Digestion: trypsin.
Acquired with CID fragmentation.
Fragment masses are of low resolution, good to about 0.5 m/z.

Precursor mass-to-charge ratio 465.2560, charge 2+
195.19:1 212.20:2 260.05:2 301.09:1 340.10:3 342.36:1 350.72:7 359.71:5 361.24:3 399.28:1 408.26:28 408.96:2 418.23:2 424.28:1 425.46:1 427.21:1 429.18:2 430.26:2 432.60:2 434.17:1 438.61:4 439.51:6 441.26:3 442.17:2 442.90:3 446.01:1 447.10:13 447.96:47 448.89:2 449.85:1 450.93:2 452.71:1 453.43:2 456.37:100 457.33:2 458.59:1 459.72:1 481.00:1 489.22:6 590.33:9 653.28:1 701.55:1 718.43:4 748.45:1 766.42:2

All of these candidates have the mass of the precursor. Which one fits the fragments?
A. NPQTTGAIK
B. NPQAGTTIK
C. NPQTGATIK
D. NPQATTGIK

Choice C (NPQTGATIK). Matched b and y ions by option: 9 for A, 8 for B, 11 for C and 8 for D.

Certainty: confident, 99%
Fragment matches:
* 260.05 = y2
* 340.10 = b3
* 350.72 = y7-H2O++
* 359.71 = y7++
* 361.24 = y3
* 408.26 = y8++
* 441.26 = b4
* 456.37 = precursor-H2O++
* 489.22 = y5
* 590.33 = y6
* 718.43 = y7